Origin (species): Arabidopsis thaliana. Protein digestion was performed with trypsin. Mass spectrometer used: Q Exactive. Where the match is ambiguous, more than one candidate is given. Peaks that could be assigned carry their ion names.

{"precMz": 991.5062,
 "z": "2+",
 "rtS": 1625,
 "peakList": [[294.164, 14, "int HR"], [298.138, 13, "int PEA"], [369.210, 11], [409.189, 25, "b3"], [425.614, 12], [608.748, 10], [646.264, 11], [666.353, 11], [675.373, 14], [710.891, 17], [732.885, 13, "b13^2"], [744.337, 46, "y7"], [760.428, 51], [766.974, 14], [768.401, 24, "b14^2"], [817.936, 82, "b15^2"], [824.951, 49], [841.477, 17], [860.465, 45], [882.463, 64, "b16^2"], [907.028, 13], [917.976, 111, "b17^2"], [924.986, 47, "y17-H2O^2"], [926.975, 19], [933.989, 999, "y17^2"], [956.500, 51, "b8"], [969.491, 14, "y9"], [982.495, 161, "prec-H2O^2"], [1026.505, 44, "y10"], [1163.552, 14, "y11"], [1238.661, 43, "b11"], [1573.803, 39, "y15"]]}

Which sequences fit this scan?
DHRPISLHGPKPEAVEAE, probability 0.99

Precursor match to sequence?
Theoretical m/z 991.5081; mass error -2.0 ppm.

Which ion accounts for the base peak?
Peak m/z 933.989 -> y17^2: the last 17 residues (HRPISLHGPKPEAVEAE), charge 2+.